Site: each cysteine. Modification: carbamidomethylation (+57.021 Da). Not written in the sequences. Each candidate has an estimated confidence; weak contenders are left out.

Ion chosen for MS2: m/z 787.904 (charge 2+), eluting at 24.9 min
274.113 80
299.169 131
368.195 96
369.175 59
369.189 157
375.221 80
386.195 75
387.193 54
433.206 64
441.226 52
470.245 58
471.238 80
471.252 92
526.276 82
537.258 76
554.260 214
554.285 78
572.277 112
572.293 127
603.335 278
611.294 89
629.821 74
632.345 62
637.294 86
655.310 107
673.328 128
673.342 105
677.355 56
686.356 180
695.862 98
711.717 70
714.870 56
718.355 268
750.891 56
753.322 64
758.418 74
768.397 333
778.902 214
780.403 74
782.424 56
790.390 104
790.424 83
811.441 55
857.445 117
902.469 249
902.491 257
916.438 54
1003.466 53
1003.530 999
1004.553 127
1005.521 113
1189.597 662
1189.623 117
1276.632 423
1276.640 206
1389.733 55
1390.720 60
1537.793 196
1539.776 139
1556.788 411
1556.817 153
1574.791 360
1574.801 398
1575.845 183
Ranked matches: {"GQLSWTIADEVEVK": "99%"}
Elemental formula: C70H111N17O24; Backbone bonds with an ion: 8 of 13; Species: Caulobacter vibrioides; Neutral mass: 1573.793 Da; Order not fixed by the main ion series: G1-Q2, I7-A8, E10-V11, E12-K14
Fragment assignments: y(3) = 375.221 | y(5) = 603.335 | y(6) = 718.355 | y(8) = 902.491 | y(9) = 1003.530 | y(10) = 1189.597 | y(11) = 1276.640 | y(12) = 1389.733 | b(3) = 299.169 | b(5) = 572.277 | b(6) = 673.328 | b(8) = 857.445 | y(7)-H2O^2 = 386.195 | y(11)-H2O^2 = 629.821 | y(12)-H2O^2 = 686.356 | y(13)-NH3^2 = 750.891 | b(4)-H2O = 368.195 | b(4)-NH3 = 369.175 | b(5)-H2O = 554.260 | b(6)-H2O = 655.310 | b(7)-H2O = 768.397 | parent-H2O^2 = 778.902 | parent = 1574.801

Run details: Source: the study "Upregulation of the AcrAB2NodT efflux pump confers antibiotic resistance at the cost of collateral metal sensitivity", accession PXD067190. Origin (species): Caulobacter vibrioides. The sample: material: whole cells (total protein fraction). Digest: trypsin. The mass spectrometer was timsTOF Pro.